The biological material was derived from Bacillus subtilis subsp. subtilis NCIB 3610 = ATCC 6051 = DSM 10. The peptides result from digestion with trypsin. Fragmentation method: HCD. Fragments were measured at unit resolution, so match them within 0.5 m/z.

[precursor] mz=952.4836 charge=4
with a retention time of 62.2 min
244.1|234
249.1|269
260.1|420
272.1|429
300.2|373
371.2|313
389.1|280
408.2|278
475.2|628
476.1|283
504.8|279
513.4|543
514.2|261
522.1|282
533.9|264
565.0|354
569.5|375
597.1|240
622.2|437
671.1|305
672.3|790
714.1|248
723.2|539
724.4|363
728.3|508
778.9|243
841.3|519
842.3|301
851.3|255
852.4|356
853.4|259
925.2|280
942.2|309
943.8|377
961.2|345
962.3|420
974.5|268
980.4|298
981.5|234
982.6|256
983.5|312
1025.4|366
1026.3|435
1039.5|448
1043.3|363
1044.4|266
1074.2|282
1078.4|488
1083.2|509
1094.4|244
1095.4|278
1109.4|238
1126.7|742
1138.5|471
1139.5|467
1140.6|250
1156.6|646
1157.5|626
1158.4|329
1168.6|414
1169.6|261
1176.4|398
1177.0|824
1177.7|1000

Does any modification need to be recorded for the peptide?
The answer is no.

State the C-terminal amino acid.
Lysine, symbol K.

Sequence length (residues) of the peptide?
Number of residues: 32.

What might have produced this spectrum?
YIEHQGITTIWLTSSLFNHLTEQNEQTFSQLK
Conf.: 0.99

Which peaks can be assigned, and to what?
260.1 is y2+, 475.2 is y4+, 622.2 is y5+, 723.2 is y6+, 851.3 is y7+, 980.4 is y8+, 1094.4 is y9+, 982.6 is y16++, 1177.0 is y20++, 272.1 is b4++, 671.1 is b5+, 728.3 is b6+, 841.3 is b7+, 942.2 is b8+, 1043.3 is b9+, 522.1 is b9++, 1156.6 is b10+, 249.1 is a2+, 778.9 is b13++ or y20-H2O+++, 842.3 is b7+ 13C, 981.5 is y8+ 13C, 1044.4 is b9+ 13C

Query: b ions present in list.
b4, b5, b6, b7, b8, b9 and b10.

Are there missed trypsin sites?
None.